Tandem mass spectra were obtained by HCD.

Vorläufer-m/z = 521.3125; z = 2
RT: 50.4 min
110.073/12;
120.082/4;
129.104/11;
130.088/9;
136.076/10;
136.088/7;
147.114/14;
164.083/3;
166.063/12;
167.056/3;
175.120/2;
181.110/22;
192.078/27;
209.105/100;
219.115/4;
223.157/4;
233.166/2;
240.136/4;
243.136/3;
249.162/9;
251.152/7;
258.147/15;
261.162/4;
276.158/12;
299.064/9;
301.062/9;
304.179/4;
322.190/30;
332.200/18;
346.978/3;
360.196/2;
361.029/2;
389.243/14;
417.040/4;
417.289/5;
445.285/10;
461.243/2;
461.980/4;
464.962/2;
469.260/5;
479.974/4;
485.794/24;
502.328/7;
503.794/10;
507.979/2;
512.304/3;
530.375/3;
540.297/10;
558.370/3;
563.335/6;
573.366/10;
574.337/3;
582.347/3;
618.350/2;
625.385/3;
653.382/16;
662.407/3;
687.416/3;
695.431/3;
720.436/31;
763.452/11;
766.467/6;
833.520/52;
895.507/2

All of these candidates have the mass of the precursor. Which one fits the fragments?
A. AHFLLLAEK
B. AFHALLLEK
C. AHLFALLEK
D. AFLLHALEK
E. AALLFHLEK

C fits best. In terms of matched b and y ions, the counts are 11 for A, 10 for B, 15 for C, 11 for D and 7 for E.

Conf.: secure
Fragment annotation: [(209.105, "b2"), (833.520, "y7"), (720.436, "y6"), (322.190, "b3"), (485.794, "y8++"), (181.110, "a2"), (332.200, "int(LFA)"), (653.382, "b6"), (258.147, "y2-H2O"), (147.114, "y1"), (389.243, "y3"), (276.158, "y2"), (110.073, "immonium H"), (129.104, "y1-H2O"), (540.297, "b5"), (445.285, "int(LFAL)"), (573.366, "y5"), (130.088, "y1-NH3"), (502.328, "y4"), (251.152, "int(HL)"), (766.467, "b7"), (469.260, "b4"), (304.179, "b3-H2O"), (261.162, "int(LF)"), (223.157, "int(HL-CO)"), (120.082, "immonium F"), (219.115, "int(FA)"), (512.304, "precursor-H2O++"), (243.136, "int(LE)"), (625.385, "a6"), (895.507, "b8"), (233.166, "int(LF-CO)")]